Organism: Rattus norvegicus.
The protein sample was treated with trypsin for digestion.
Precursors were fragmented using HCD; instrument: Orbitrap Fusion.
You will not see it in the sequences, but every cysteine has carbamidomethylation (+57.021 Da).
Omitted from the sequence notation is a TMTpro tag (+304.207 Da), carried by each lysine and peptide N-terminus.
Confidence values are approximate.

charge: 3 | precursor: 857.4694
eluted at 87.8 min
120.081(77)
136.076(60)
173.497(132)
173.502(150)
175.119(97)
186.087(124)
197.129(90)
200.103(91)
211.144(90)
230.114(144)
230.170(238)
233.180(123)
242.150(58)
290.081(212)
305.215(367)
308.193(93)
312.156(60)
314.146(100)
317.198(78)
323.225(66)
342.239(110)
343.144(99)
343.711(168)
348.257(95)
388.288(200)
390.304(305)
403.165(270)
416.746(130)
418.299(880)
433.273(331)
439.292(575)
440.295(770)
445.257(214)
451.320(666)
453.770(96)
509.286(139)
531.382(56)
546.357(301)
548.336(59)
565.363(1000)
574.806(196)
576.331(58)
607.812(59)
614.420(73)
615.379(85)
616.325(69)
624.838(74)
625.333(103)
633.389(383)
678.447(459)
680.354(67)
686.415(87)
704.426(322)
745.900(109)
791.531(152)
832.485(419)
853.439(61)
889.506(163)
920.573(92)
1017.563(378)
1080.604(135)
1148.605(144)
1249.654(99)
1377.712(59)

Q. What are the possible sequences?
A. QLSAQGQMTQLCELINK
Estimated confidence: very strong
Could also be: n/a

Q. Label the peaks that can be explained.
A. y2 = 565.363, y1 = 451.320, y3 = 678.447, b5 = 832.485, b3 = 633.389, b7 = 1017.563, tag ion = 305.215, b1 = 433.273, b4 = 704.426, b2 = 546.357, LCE internal = 403.165, CE internal = 290.081, b6 = 889.506, y4 = 791.531, TQ internal = 230.114, b8 = 1148.605, y6 = 1080.604, QG internal = 186.087, QGQ internal = 314.146, b9 = 1249.654, y5 = 920.573, AQ internal = 200.103, b4-18 = 686.415, b3-18 = 615.379, b10 = 1377.712, y2-17 = 548.336, QL internal = 242.150

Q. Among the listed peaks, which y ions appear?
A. y1, y2, y3, y4, y5 and y6.

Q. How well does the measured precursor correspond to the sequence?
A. The error is +0.4 ppm relative to the theoretical m/z of 857.4691.